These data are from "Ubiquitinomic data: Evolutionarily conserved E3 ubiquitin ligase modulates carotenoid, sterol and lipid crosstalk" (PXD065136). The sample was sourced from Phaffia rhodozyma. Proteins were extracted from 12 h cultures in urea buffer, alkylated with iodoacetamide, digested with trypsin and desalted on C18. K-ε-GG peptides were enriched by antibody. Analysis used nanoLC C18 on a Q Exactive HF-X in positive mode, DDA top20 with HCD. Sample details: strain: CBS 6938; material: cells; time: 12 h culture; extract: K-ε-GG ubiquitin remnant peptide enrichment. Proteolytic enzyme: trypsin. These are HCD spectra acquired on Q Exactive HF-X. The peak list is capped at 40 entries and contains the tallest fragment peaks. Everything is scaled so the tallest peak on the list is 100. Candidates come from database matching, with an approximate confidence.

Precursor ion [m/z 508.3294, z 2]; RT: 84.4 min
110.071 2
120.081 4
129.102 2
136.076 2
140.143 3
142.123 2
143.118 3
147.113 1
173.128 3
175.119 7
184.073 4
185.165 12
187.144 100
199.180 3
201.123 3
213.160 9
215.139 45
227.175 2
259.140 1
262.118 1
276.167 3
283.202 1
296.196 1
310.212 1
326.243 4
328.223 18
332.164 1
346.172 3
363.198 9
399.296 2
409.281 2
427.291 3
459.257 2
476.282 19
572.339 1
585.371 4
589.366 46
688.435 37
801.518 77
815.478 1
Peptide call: TILVLLSTR, 99%
Modified residues: none | Formula: C46H86N12O13 | Calculated mass: 1014.6437 Da | Mass error: +0.5 ppm | Intensity explained: 93% | Cleavages seen: 7 of 8 | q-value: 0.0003 | Source protein: Nuclear export receptor CSE1/CAS (Importin beta superfamily) (A0A0F7SGM6) | Position in protein: 786-794 | Taxon: Phaffia rhodozyma | Stretches of unproven order: T1-I2
Peaks accounted for:
110.071 2 ?
120.081 4 ?
129.102 2 ?
136.076 2 ?
140.143 3 ?
142.123 2 ?
143.118 3 ?
147.113 1 ?
173.128 3 internal-LS-28
175.119 7 y1
184.073 4 ?
185.165 12 internal-LV-28
187.144 100 a2
199.180 3 internal-IL-28
201.123 3 internal-LS
213.160 9 internal-LV
215.139 45 b2
227.175 2 internal-IL
259.140 1 y2-17
262.118 1 ?
276.167 3 y2
283.202 1 ?
296.196 1 ?
310.212 1 b3-18
326.243 4 internal-ILV
328.223 18 b3
332.164 1 ?
346.172 3 y3-17
363.198 9 y3
399.296 2 a4
409.281 2 b4-18
427.291 3 b4
459.257 2 y4-17
476.282 19 y4
572.339 1 y5-17
585.371 4 ?
589.366 46 y5
688.435 37 y6
801.518 77 y7
815.478 1 ?